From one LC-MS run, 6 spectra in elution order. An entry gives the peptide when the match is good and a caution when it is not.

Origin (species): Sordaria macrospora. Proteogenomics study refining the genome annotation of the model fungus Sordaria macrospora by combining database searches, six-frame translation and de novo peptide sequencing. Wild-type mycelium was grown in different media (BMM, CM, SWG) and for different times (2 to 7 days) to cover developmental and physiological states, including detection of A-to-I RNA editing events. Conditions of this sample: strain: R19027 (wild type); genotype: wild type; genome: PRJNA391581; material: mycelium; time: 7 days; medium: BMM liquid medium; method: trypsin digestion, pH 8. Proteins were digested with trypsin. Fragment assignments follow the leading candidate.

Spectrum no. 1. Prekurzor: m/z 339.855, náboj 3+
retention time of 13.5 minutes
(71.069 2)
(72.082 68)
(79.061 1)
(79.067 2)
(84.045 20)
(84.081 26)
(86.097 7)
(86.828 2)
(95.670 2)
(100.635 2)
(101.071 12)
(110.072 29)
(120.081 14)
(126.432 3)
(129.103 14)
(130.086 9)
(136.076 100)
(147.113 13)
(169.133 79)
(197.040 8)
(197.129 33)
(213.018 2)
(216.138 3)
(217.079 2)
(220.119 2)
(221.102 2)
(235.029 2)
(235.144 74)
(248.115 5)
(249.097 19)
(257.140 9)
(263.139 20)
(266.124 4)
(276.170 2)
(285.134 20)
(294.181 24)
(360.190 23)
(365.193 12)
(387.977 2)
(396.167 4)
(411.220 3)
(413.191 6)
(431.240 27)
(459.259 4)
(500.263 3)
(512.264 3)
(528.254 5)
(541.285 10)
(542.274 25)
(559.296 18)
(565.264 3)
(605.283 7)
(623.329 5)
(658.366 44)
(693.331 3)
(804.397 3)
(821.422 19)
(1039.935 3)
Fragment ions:
| m/z | ion |
|---|---|
| 147.11 | y(1)+ +K |
| 294.18 | y(2)+ +F |
| 431.24 | y(3)+ +H |
| 559.30 | y(4)+ +Q |
| 658.37 | y(5)+ +V |
| 821.42 | y(6)+ +Y |
| 411.22 | y(6)++ |
| 197.13 | b(2)+ +PV |
| 360.19 | b(3)+ +Y |
| 459.26 | b(4)+ +V |
| 129.10 | y(1)-H2O+ |
| 130.09 | y(1)-NH3+ |
| 276.17 | y(2)-H2O+ |
| 541.29 | y(4)-H2O+ |
| 542.27 | y(4)-NH3+ |
| 804.40 | y(6)-NH3+ |
| 169.13 | a(2)+ |
| 235.14 | internal-VY-CO |
| 257.14 | internal-HF-CO |
| 263.14 | internal-VY |
| 266.12 | internal-QH |
| 285.13 | internal-HF |
| 365.19 | internal-VQH |
| 413.19 | internal-QHF |
| 512.26 | internal-VQHF |
| 528.25 | internal-YVQH |
| 72.08 | imm(V) |
| 84.05 | imm(Q-NH3) |
| 84.08 | imm(K-NH3) |
| 101.07 | imm(Q) |
| 110.07 | imm(H) |
| 120.08 | imm(F) |
| 136.08 | imm(Y) |
What it could be:
1) PVYVQHFK, 99%
Modified residues: none
Calculated mass: 1016.5444 Da
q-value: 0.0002
Protein match: Glutathione S-transferase omega-like 2 (SMACR_01776, A0A8S9A670)

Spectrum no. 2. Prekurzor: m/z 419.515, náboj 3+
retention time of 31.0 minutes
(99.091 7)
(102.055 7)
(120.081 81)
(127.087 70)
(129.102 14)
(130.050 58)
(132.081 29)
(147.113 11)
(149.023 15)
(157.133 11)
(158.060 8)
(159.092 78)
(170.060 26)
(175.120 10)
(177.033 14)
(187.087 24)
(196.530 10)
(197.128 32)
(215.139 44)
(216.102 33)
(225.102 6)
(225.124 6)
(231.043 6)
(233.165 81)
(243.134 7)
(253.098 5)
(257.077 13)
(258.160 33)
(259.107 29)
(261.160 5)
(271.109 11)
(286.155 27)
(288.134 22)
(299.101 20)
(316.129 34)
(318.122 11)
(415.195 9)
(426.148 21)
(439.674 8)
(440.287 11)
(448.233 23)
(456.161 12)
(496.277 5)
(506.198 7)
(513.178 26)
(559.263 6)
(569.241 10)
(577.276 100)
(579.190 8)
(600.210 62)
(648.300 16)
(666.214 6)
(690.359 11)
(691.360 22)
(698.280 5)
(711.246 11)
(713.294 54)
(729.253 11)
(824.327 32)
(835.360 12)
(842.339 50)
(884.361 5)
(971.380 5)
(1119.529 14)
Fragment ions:
| m/z | ion |
|---|---|
| 147.11 | y(1)+ +K |
| 729.25 | y(4)+ +SSC(gsh) |
| 842.34 | y(5)+ +L |
| 971.38 | y(6)+ +E |
| 286.16 | b(2)+ +VW |
| 415.20 | b(3)+ +E |
| 129.10 | y(1)-H2O+ |
| 711.25 | y(4)-H2O+ |
| 824.33 | y(5)-H2O+ |
| 258.16 | a(2)+ |
| 102.06 | imm(E) |
| 159.09 | imm(W) |
What it could be:
1) VWELSSC(gsh)K, 55%
2) something unlisted, 45%

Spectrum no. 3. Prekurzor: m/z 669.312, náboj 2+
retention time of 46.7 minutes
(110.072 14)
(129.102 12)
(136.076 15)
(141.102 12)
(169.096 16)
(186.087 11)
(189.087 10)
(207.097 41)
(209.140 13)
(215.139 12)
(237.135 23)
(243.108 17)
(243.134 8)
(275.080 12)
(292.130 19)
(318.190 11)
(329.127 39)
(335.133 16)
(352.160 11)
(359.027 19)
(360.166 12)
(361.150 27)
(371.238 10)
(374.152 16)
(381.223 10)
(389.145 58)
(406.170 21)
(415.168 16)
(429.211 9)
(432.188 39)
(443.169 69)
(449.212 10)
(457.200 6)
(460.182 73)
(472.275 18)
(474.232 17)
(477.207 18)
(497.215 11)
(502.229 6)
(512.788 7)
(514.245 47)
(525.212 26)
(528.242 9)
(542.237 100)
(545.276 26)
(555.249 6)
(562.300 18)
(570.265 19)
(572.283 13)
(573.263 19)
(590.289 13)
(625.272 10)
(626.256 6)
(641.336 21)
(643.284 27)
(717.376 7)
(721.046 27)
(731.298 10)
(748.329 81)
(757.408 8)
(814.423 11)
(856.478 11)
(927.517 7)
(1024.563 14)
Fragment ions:
| m/z | ion |
|---|---|
| 207.10 | y(2)+ +TS |
| 748.33 | y(7)+ |
| 186.09 | b(2)+ +AN |
| 243.11 | b(3)+ +G |
| 406.17 | b(4)+ +Y |
| 477.21 | b(5)+ +A |
| 590.29 | b(6)+ +I |
| 189.09 | y(2)-H2O+ |
| 731.30 | y(7)-NH3+ |
| 389.15 | b(4)-NH3+ |
| 460.18 | b(5)-NH3+ |
| 572.28 | b(6)-H2O+ |
| 573.26 | b(6)-NH3+ |
| 449.21 | a(5)+ |
| 562.30 | a(6)+ |
| 292.13 | internal-GYA |
| 329.13 | internal-PAC(cam) |
| 335.13 | internal-NGY |
| 443.17 | internal-PAC(cam)N |
| 542.24 | internal-PAC(cam)NV |
| 643.28 | internal-PAC(cam)NVT |
| 136.08 | imm(Y) |
What it could be:
1) ANGYAIPAC(cam)NVTS, 98%
Modified residues: carbamidomethylation on C9
Calculated mass: 1336.6082 Da
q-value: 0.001
Protein match: Fructose-bisphosphate aldolase (SMACR_08213, A0A8S8ZDL3)

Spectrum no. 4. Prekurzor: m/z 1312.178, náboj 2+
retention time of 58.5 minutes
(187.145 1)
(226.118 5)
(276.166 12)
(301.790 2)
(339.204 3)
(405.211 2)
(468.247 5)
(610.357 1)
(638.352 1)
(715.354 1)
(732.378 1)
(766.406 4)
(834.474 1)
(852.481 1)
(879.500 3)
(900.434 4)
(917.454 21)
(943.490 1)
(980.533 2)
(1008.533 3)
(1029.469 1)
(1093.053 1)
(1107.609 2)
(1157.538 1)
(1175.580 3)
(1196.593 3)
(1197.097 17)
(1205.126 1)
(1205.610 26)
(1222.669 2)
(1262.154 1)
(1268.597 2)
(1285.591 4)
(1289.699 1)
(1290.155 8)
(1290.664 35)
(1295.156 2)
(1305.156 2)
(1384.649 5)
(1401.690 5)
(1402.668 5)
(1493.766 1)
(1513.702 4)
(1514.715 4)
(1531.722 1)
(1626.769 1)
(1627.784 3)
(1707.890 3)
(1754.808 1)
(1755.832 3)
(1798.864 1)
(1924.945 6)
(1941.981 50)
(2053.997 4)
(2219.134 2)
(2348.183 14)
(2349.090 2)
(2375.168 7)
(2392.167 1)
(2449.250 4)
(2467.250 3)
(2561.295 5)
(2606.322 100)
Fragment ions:
| m/z | ion |
|---|---|
| 276.17 | y(2)+ +TR |
| 405.21 | y(3)+ +E |
| 732.38 | y(6)+ +GNR |
| 917.45 | y(8)+ +GQ |
| 1401.69 | y(12)+ |
| 1941.98 | y(17)+ |
| 1205.13 | y(21)++ |
| 852.48 | b(8)+ |
| 980.53 | b(9)+ +Q |
| 1222.67 | b(11)+ +IE |
| 2219.13 | b(20)+ |
| 2348.18 | b(21)+ +E |
| 2449.25 | b(22)+ +T |
| 715.35 | y(6)-NH3+ |
| 900.43 | y(8)-NH3+ |
| 1029.47 | y(9)-NH3+ |
| 1157.54 | y(10)-NH3+ |
| 1285.59 | y(11)-NH3+ |
| 1384.65 | y(12)-NH3+ |
| 1513.70 | y(13)-NH3+ |
| 1626.77 | y(14)-NH3+ |
| 1924.95 | y(17)-NH3+ |
| 2054.00 | y(18)-NH3+ |
| 2392.17 | y(21)-NH3+ |
| 1196.59 | y(21)-NH3++ |
| 834.47 | b(8)-H2O+ |
| 187.15 | a(2)+ |
| 339.20 | internal-IPQ |
| 468.25 | internal-PQLE |
| 638.35 | internal-PQLEGL |
| 1514.72 | y(13)-NH3+ isotope |
What it could be:
1) TIPQLEGLQIEVQQEGQGNRETR, 90%
Modified residues: none
Calculated mass: 2622.3362 Da
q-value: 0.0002
Protein match: peptidylprolyl isomerase (SMACR_04446, A0A8S8ZUN0)

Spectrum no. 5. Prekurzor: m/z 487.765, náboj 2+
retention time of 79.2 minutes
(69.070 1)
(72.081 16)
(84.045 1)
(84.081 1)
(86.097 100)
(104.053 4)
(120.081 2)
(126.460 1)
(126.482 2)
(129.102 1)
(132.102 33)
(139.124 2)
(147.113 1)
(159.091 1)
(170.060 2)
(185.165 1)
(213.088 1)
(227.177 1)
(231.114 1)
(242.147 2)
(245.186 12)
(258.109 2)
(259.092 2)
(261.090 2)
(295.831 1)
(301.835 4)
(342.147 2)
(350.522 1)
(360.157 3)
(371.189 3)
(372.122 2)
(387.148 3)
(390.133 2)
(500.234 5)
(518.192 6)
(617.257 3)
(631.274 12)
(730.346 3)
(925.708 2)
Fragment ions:
| m/z | ion |
|---|---|
| 132.10 | y(1)+ +L |
| 245.19 | y(2)+ +I |
| 242.15 | b(3)+ +LGA |
| 371.19 | b(4)+ +E |
| 500.23 | b(5)+ +E |
| 631.27 | b(6)+ +M |
| 730.35 | b(7)+ +V |
| 227.18 | y(2)-H2O+ |
| 231.11 | internal-MV |
| 258.11 | internal-GAE |
| 259.09 | internal-EE |
| 261.09 | internal-EM |
| 342.15 | internal-EMV-H2O |
| 360.16 | internal-EMV |
| 372.12 | internal-EEM-H2O |
| 387.15 | internal-GAEE |
| 390.13 | internal-EEM |
| 72.08 | imm(V) |
| 84.05 | imm(E-H2O) |
| 86.10 | imm(L/I) |
| 104.05 | imm(M) |
What it could be:
1) LGAEEMVIL, 99%
Modified residues: none
Calculated mass: 973.5154 Da
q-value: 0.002
Protein match: Argininosuccinate synthase (SMACR_05724, A0A8S9A3T6)

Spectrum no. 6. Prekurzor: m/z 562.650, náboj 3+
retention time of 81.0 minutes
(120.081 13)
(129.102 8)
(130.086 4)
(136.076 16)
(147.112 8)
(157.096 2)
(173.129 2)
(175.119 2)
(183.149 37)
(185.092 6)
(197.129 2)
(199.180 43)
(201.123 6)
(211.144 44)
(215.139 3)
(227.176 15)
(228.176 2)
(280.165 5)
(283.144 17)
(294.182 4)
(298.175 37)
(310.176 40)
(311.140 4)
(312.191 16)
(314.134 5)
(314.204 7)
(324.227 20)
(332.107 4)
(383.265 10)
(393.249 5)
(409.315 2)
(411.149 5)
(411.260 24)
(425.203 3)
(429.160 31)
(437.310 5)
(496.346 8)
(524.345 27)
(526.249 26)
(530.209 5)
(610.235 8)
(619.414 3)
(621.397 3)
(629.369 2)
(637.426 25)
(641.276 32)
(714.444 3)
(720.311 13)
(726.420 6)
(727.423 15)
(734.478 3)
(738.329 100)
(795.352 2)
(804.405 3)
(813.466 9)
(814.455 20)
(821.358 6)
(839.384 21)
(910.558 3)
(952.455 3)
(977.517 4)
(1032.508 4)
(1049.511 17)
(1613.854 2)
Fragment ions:
| m/z | ion |
|---|---|
| 147.11 | y(1)+ +K |
| 310.18 | y(2)+ +Y |
| 425.20 | y(3)+ +D |
| 526.25 | y(4)+ +T |
| 641.28 | y(5)+ +N(deam) |
| 738.33 | y(6)+ +P |
| 839.38 | y(7)+ +T |
| 952.46 | y(8)+ +I |
| 1049.51 | y(9)+ +P |
| 227.18 | b(2)+ +II |
| 314.20 | b(3)+ +S |
| 411.26 | b(4)+ +P |
| 524.35 | b(5)+ +L |
| 637.43 | b(6)+ +L |
| 734.48 | b(7)+ +P |
| 129.10 | y(1)-H2O+ |
| 130.09 | y(1)-NH3+ |
| 720.31 | y(6)-H2O+ |
| 821.36 | y(7)-H2O+ |
| 393.25 | b(4)-H2O+ |
| 619.41 | b(6)-H2O+ |
| 199.18 | a(2)+ |
| 383.27 | a(4)+ |
| 496.35 | a(5)+ |
| 157.10 | internal-SP-CO |
| 173.13 | internal-IS-CO |
| 183.15 | internal-PL-CO |
| 185.09 | internal-SP |
| 197.13 | internal-IT-H2O |
| 201.12 | internal-IS |
| 211.14 | internal-PL |
| 215.14 | internal-IT |
| 280.17 | internal-ISP-H2O |
| 294.18 | internal-PIT-H2O |
| 298.18 | internal-ISP |
| 312.19 | internal-PIT |
| 314.13 | internal-TPN(deam) |
| 324.23 | internal-PLL |
| 332.11 | internal-N(deam)TD |
| 429.16 | internal-PN(deam)TD |
| 437.31 | internal-LLPI |
| 136.08 | imm(Y) |
| 228.18 | b(2)+ isotope |
What it could be:
1) IISPLLPITPN(deam)TDYK, 99%
Modified residues: deamidation on N11
Calculated mass: 1684.9287 Da
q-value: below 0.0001
Protein match: Uncharacterized protein (SMACR_08662, A0A8S8ZLD6)